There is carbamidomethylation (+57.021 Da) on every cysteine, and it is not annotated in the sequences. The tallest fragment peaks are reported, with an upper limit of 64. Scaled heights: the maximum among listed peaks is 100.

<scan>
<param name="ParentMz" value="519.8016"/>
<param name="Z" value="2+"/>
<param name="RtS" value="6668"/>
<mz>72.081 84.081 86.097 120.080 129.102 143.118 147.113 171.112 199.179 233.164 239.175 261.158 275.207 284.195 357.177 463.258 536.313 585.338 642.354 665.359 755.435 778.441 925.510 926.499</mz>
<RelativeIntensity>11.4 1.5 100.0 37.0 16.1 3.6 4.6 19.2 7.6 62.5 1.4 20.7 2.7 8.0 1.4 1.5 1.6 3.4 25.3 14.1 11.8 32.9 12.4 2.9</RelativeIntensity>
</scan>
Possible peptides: {"LFIENFKK": 0.99}
Mods: none
Theoretical neutral mass: 1037.5910 Da
Precursor error: -2.2 ppm
Intensity explained: 77%
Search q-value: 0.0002
Protein's organism: Pseudomonas putida
Measured neutral mass: 1037.589 Da
Residues the ladder does not order: N5-F6
Annotation:
| m/z | ion |
|---|---|
| 86.097 | imm(L/I) |
| 233.164 | a(2) |
| 120.080 | imm(F) |
| 778.441 | y(6) |
| 261.158 | b(2) |
| 129.102 | y(1)-H2O |
| 665.359 | y(5) |
| 925.510 | y(7) |
| 147.113 | y(1) |
| 275.207 | y(2) |
| 536.313 | y(4) |
| 463.258 | y(7)++ |
| 84.081 | imm(K-NH3) |
| 357.177 | int. IEN |

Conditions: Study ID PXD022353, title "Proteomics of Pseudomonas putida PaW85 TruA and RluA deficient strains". In terms of species, the sample is from Pseudomonas putida KT2440. Conditions of this sample: strain: PaW85 (KT2440 isogenic); material: whole cells; genotype: rluA deletion; medium: M9 glucose + casamino acids; time: mid-log phase. The sample was digested using trypsin. The peptides were measured on LTQ Orbitrap XL.